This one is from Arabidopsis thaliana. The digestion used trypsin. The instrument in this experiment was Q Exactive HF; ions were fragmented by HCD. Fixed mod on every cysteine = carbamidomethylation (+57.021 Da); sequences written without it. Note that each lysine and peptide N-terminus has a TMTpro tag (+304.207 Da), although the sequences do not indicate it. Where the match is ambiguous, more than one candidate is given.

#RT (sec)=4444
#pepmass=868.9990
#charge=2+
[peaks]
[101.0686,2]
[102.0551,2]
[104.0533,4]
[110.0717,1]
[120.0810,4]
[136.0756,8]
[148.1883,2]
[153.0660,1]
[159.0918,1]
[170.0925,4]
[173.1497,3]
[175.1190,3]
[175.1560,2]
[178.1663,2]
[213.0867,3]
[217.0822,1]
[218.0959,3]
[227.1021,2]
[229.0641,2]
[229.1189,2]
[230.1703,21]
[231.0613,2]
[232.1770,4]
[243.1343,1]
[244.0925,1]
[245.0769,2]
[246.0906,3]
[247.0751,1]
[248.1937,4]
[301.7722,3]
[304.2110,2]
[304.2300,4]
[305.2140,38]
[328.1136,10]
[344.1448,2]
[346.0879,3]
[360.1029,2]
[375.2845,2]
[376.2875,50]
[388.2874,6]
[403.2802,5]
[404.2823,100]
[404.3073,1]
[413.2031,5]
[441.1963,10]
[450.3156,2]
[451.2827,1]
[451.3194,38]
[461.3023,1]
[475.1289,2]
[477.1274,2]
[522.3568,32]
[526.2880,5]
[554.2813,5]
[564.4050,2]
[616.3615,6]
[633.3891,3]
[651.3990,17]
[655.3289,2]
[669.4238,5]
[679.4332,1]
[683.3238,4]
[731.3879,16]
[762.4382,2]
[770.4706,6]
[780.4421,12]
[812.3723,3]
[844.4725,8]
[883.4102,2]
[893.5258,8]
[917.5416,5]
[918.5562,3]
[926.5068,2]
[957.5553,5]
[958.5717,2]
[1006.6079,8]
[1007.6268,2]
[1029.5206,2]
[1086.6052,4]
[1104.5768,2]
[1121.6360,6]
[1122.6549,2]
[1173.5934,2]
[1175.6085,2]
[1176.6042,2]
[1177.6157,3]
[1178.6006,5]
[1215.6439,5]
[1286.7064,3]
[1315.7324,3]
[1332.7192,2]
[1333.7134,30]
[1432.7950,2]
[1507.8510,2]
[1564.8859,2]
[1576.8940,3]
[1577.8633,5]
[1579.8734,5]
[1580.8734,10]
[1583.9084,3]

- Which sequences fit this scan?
  VPDDLLEEAK
Confidence: very strong
Other candidates: none

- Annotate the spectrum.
  404.28 is b1; 376.29 is a1; 305.21 is intact tag; 451.32 is y1; 522.36 is y2; 1333.71 is y9; 651.40 is y3; 731.39 is b4; 780.44 is y4; 328.11 is int. PDD; 441.20 is int. PDDL; 1006.61 is y6; 893.53 is y5; 844.47 is b5; 616.36 is b3; 1121.64 is y7; 957.56 is b6; 1215.64 is b8; 554.28 is int. PDDLL; 1086.61 is b7; 683.32 is int. PDDLLE; 633.39 is y3-18; 213.09 is int. PD; 762.44 is y4-18; 231.06 is int. DD; 102.06 is immonium E; 229.12 is int. DL; 344.14 is int. DDL; 243.13 is int. LE

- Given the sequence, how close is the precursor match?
  The calculated value is m/z 868.9999, and the resulting error is -1.1 ppm.

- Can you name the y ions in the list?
  y1, y2, y3, y4, y5, y6, y7 and y9.

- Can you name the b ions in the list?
  b1, b3, b4, b5, b6, b7 and b8.

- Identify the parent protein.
  Proteasome subunit alpha type-3 (PAG1, O23715), residues 227 to 236.